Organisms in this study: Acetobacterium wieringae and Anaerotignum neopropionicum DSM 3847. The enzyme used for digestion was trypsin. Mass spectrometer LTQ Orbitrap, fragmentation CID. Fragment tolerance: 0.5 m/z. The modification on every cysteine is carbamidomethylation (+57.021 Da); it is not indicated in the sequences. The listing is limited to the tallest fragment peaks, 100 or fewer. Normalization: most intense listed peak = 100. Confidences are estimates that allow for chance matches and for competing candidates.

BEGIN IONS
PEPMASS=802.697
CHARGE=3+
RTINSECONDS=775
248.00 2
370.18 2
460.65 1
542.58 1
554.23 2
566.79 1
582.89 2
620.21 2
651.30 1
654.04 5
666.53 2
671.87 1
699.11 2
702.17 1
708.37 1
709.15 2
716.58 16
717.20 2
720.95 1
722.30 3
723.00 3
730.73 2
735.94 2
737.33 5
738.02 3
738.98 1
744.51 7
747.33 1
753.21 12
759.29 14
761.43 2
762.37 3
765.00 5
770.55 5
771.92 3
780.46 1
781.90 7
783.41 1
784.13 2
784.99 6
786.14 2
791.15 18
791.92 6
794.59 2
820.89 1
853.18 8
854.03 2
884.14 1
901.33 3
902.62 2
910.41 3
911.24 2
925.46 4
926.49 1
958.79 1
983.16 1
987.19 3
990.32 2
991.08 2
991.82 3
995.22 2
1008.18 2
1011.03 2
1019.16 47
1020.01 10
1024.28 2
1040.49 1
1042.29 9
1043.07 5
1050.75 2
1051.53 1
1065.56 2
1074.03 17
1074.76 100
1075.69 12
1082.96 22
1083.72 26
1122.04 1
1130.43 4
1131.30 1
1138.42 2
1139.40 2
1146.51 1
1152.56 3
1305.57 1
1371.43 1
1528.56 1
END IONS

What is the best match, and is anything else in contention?
IQQGCDVTAQHQDSTATM[Oxidation]EAAK [very high, 99%]

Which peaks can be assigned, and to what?
737.33: y7
925.46: y9
753.21: y14++
853.18: y16++
910.41: y17++
1019.16: y19++
1082.96: y20++
784.99: b14++
1130.43: b21++
794.59: y15-H2O++
901.33: y17-H2O++
1074.03: y20-H2O++
759.29: y21-H2O+++
926.49: y9 13C

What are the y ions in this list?
y7, y9, y14, y16, y17, y19 and y20.

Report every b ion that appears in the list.
b14 and b21.

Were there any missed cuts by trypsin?
None.